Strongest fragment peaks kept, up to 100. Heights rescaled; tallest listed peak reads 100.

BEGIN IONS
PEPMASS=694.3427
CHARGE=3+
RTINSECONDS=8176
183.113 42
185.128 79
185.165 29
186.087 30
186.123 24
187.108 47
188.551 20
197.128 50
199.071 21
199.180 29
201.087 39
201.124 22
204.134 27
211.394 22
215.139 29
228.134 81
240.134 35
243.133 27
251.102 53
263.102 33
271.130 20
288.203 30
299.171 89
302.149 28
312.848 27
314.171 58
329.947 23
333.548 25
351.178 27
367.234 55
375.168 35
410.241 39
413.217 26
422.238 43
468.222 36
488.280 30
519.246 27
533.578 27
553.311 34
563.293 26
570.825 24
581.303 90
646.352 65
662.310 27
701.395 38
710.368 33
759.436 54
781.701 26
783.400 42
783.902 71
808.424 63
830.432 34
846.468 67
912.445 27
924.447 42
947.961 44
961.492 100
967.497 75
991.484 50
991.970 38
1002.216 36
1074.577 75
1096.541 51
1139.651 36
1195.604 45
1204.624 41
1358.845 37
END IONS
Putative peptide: VSAEELEQVEHEVNAEIR
Certainty: 0.99
Theoretical neutral mass: 2080.0073 Da; Error: -0.5 ppm; Intensity explained: 22%
Assignments: y8 = 967.497 | y13++ M+1 = 783.902 | y9 = 1096.541 | y17++ = 991.484 | b2 = 187.108 | y10 = 1195.604 | y16++ = 947.961 | y13++ = 783.400 | y6 = 701.395 | b3-H2O = 240.134 | y7 = 830.432 | y2 = 288.203 | y4 = 488.280 | y15++ = 912.445

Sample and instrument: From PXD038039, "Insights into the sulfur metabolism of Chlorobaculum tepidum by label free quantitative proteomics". The sample analysed here came from Chlorobaculum tepidum TLS. Experimental condition: material: whole cell lysate; time: 20 hours post incubation. Digestion: trypsin. Fragmentation by HCD.